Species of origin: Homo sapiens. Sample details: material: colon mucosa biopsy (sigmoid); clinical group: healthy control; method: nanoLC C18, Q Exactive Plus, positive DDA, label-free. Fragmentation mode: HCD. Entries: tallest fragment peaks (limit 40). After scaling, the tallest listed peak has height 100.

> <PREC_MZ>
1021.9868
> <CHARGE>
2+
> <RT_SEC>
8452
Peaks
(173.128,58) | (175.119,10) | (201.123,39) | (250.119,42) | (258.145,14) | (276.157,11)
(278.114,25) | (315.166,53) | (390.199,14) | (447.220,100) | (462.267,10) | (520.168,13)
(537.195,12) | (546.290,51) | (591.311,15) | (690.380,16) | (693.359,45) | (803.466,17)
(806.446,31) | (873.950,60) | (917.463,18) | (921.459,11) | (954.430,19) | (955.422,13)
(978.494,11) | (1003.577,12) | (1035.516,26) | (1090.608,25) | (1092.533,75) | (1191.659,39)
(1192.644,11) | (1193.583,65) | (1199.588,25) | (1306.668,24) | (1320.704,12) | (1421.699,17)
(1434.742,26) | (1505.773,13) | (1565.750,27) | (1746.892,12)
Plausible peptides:
- TVNYGSDLTGGGDLFVGNEK: 99%
Modified residues: none | Formula: C88H135N23O33 | Error: -0.1 ppm | Cleavages seen: 16 of 19 | Order not shown by the fragments: T1-V2, G5-S6, E19-K20
Labelled peaks: 173.128 is a2, 201.123 is b2, 250.119 is internal NY-CO, 258.145 is y2-H2O, 276.157 is y2, 278.114 is internal NY, 315.166 is b3, 390.199 is y3, 447.220 is y4, 546.290 is y5, 693.359 is y6, 806.446 is y7, 921.459 is y8, 978.494 is y9, 1035.516 is y10, 1092.533 is y11, 1193.583 is y12, 1306.668 is y13, 1421.699 is y14, 1565.750 is y16